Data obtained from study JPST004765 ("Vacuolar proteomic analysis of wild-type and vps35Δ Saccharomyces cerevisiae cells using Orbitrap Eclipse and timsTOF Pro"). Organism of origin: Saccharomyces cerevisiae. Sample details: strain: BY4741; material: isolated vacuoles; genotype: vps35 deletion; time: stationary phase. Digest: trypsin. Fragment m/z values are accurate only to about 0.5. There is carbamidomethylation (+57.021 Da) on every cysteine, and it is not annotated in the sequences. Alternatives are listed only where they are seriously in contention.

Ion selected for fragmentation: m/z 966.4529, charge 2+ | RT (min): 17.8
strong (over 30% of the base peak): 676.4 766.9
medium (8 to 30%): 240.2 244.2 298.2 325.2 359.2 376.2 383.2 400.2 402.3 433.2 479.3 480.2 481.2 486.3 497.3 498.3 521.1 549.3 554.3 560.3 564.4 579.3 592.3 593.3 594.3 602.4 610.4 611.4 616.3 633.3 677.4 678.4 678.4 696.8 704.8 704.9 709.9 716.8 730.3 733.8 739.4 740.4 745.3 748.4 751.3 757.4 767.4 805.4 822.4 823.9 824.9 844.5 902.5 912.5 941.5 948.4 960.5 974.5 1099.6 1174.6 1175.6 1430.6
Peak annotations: y2 +PK at 244.2, y3 +D at 359.2, y5 +GY at 579.3, y6 +P at 676.4, y11 at 1175.6, y14++ +PIF at 766.9, y15++ +N at 823.9, b4 at 400.2, b5 +P at 497.3, b6 +I at 610.4, b7 +F at 757.4, b8 +S at 844.5, b4-NH3 at 383.2, b5-H2O at 479.3, b5-NH3 at 480.2, b6-H2O at 592.3, b6-NH3 at 593.3, b7-H2O at 739.4, b9-H2O at 941.5, y6 iso1 at 677.4
Putative peptide: EGVNPIFSDPEAPGYDPK (0.98)
Theoretical neutral mass: 1930.8949 Da | Error: -1.9 ppm | Share of listed intensity explained: 41% | Protein's organism: Saccharomyces cerevisiae | Observed mass: 1930.891 Da | Cleavage: one end was not made by the enzyme